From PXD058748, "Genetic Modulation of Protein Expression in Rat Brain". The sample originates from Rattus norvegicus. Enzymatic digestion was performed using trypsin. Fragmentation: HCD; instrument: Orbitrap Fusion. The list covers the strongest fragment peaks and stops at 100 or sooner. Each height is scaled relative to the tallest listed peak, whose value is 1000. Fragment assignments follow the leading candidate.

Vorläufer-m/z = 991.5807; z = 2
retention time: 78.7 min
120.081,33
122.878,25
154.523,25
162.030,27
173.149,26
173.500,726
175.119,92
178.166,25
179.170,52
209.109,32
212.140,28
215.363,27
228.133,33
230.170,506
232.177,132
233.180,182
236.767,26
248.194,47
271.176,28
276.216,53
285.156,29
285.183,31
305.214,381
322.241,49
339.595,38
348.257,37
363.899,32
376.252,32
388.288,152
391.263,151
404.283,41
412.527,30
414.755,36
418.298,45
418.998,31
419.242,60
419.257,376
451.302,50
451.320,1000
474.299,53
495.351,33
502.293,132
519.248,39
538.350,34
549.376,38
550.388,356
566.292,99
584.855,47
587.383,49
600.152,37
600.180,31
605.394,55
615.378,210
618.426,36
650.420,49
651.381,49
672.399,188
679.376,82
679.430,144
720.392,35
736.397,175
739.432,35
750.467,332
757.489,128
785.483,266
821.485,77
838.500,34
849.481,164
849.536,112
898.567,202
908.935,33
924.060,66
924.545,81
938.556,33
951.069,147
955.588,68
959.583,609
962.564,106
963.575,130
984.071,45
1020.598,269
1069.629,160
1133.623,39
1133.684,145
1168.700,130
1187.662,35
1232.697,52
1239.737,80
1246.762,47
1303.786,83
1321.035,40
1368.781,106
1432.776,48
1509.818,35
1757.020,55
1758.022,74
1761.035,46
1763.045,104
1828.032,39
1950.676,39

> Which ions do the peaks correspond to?
451.320	y1 +K[+304.2071]
550.388	y2 +V
679.430	y3 +E
750.467	y4 +A
849.536	y5 +V
963.575	y6 +N
1020.598	y7 +G
1133.684	y8 +L
1246.762	y9 +L
1303.786	y10 +G
419.257	b1 +[+304.2071]-N
566.292	b2 +M[+15.9949]
679.376	b3 +L
736.397	b4 +G
849.481	b5 +L
962.564	b6 +L
1133.623	b8 +GN
1232.697	b9 +V
1432.776	b11 +AE
502.293	y7-NH3^2+
615.378	y9-NH3^2+
672.399	b4-CH4SO
785.483	b5-CH4SO
898.567	b6-CH4SO
955.588	b7-CH4SO
1069.629	b8-CH4SO
1168.700	b9-CH4SO
1239.737	b10-CH4SO
1368.781	b11-CH4SO
391.263	a1
651.381	a3
821.485	a5
959.583	parent-CH4SO^2+
285.156	int LGN
305.214	whole tag

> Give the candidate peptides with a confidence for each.
[+304.2071]-NM[+15.9949]LGLLGNVAEVK[+304.2071]
How sure: high, 99%
Other possibilities: none

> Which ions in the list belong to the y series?
y1, y2, y3, y4, y5, y6, y7, y8, y9 and y10.

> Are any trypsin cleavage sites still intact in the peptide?
It has none.

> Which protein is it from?
Zyg-11 related, cell cycle regulator (Zer1, A0ABK0LLN4), residues 697 to 709.